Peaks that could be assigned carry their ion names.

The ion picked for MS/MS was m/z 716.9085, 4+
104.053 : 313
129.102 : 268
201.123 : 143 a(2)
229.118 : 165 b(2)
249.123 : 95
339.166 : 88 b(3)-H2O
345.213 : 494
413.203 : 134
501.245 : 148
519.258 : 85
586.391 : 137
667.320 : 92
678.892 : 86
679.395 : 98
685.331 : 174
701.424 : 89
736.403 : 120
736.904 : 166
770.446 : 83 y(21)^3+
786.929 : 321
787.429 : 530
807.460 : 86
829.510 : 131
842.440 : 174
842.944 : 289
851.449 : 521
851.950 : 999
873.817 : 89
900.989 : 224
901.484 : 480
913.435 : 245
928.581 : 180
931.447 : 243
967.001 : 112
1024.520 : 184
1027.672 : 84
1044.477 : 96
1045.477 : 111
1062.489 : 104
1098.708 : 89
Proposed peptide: EVQAQATAEVLKLEQEGKAQALLIQR
Reliability: 0.60
Could also be: none found
Further peaks fit a co-eluting peptide: EFKNPSLDMVETDEEAVVKDLKPTK, 4+, precursor 716.37. Ions: y(3) at 345.213 | b(4) at 519.258 | y(5) at 586.391 | y(6) at 701.424 | y(7) at 829.510 | y(8) at 928.581 | b(8) at 931.447 | b(9) at 1062.489

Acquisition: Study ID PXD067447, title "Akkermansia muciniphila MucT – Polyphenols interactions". The sample originates from Akkermansia muciniphila ATCC BAA-835. The sample: strain: MucT (ATCC BAA-835); material: cells; medium: basal medium; treatment: vehicle control; time: 12 h. The proteins underwent trypsin digestion. The fragmentation method was HCD, and the measurements were made on Orbitrap Exploris 480.